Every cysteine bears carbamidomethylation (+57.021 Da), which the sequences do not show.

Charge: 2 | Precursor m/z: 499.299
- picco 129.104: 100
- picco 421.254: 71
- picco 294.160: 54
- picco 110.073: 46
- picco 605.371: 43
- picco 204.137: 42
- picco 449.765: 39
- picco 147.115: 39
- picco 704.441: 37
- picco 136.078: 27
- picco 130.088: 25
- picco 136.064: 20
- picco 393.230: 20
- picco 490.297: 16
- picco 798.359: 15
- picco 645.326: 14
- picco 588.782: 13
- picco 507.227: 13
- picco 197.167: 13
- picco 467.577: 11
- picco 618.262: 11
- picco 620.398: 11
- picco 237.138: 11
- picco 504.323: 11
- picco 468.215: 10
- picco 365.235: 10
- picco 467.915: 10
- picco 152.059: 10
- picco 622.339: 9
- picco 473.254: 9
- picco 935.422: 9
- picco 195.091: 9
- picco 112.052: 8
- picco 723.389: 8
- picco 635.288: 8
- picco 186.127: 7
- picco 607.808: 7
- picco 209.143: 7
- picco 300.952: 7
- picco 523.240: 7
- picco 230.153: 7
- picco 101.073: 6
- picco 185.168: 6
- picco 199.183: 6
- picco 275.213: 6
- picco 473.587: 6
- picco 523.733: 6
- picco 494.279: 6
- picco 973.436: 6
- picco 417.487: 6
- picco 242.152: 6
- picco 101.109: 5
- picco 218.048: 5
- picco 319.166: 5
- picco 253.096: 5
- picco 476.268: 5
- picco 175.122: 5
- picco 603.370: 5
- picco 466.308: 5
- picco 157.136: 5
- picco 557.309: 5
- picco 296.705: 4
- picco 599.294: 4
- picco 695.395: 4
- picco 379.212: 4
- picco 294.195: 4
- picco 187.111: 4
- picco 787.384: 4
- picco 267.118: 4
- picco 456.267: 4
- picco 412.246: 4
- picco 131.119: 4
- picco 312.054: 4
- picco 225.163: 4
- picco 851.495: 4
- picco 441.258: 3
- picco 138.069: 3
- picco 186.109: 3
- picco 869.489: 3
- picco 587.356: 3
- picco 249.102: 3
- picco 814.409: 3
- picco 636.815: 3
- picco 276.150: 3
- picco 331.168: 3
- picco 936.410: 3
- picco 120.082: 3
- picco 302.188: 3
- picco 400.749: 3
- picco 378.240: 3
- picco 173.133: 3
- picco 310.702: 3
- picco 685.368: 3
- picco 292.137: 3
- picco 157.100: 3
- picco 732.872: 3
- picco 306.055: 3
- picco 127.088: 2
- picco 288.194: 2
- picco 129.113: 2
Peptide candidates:
- VGHVTGATKK - 99%
PTMs: none | Molecular formula: C43H76N14O13 | Explained intensity: 56% | Backbone bonds with an ion: 8 of 9 | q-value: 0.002 | Order taken from the database: G6-A7
Annotation: 147.12 y1, 275.21 y2, 504.32 y5, 605.37 y6, 704.44 y7, 421.25 y8++, 449.77 y9++, 157.10 b2, 294.16 b3, 393.23 b4, 494.28 b5, 622.34 b7, 723.39 b8, 130.09 y1-NH3, 587.36 y6-H2O, 412.25 y8-H2O++, 476.27 b5-H2O, 129.10 a2, 365.24 a4, 695.40 a8, 490.30 p-H2O++, 195.09 internal GH, 209.14 internal HV-CO, 230.15 internal TK, 237.14 internal HV, 331.17 internal TGAT, 101.11 imm. K, 110.07 imm. H

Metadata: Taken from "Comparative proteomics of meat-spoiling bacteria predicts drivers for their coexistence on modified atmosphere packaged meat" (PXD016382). Experimental condition: material: bacterial cells; medium: meat simulation medium; time: exponential growth phase. The digest was prepared with trypsin. MS/MS on Q Exactive HF-X, fragmentation by HCD.